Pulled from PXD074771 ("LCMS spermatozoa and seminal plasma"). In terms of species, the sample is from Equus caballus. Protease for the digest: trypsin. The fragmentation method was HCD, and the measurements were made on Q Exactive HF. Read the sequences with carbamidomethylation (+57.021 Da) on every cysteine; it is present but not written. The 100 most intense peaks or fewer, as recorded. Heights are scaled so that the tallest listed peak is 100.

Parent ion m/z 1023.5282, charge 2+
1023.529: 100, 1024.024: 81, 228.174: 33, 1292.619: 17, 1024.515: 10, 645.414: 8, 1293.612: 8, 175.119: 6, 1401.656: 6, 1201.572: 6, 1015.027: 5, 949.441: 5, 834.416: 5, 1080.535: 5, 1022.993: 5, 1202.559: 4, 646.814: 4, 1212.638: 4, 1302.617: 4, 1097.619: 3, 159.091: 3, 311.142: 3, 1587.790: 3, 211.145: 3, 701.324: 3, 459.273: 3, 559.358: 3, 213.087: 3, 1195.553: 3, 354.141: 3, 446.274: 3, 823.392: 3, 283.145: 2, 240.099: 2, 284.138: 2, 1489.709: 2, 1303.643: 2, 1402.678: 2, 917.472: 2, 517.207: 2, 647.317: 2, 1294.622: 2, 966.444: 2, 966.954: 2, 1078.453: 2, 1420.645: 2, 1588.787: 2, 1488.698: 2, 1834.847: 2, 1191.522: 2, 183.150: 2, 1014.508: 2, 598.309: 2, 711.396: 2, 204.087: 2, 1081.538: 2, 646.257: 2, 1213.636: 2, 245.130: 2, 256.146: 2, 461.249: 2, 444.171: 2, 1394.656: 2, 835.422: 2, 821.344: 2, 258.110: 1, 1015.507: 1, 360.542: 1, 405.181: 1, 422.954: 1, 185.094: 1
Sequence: [Delta:H(2)C(2)]-YLRPYDDISHDLMLLR (confidence 30%); or none of these (confidence 70%)
Precursor neutral mass: 2045.042 Da
Annotated peaks: 1023.53 precursor²⁺; 1024.02 precursor²⁺ 13C; 645.41 y5; 175.12 y1; 1401.66 b11; 1015.03 precursor-NH3²⁺; 949.44 b7; 834.42 b6; 1212.64 y10; 1097.62 y9; 1587.79 y13; 701.32 b11²⁺; 459.27 b3; 823.39 b13²⁺; 1588.79 y13 13C; 598.31 y10-NH3²⁺; 1213.64 y10 13C; 835.42 b6 13C